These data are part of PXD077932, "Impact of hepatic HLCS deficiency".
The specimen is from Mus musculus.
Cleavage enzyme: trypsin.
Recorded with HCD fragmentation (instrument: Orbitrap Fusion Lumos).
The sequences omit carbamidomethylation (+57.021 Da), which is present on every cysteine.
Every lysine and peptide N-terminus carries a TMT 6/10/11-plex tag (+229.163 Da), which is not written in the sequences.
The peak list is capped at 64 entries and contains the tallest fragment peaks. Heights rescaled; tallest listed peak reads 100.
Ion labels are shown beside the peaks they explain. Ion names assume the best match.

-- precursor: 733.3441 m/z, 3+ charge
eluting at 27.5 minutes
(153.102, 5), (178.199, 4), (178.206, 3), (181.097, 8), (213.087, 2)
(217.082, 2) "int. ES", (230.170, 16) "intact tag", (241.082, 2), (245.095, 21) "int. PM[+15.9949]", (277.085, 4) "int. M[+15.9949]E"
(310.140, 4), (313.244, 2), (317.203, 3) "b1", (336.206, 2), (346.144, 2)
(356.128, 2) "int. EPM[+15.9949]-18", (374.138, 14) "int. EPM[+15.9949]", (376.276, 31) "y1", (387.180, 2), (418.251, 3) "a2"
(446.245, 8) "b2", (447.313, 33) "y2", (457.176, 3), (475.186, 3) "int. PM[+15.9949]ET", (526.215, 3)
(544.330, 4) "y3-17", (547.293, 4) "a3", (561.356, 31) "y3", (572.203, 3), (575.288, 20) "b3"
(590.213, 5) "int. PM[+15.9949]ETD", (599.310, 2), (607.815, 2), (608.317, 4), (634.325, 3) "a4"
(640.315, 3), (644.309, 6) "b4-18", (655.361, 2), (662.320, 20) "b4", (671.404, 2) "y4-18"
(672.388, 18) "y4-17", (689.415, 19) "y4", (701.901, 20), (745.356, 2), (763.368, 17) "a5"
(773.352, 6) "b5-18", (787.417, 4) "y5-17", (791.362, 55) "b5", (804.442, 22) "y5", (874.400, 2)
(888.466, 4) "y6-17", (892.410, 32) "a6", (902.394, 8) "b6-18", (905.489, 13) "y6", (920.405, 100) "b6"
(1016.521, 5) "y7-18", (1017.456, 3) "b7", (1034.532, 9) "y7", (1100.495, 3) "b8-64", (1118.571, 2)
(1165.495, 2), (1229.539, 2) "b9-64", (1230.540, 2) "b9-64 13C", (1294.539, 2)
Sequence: SEESEEPM[+15.9949]ETDQNAK
Match confidence: 99%
Molecular formula: C83[13C]8H146N20[15N]2O38S
Precursor mass error: +0.3 ppm
Explained intensity: 86%
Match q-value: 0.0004
Protein: Heat shock 70 kDa protein 4 (Hspa4, Q61316)
Organism: Mus musculus
Precursor neutral mass: 2197.010 Da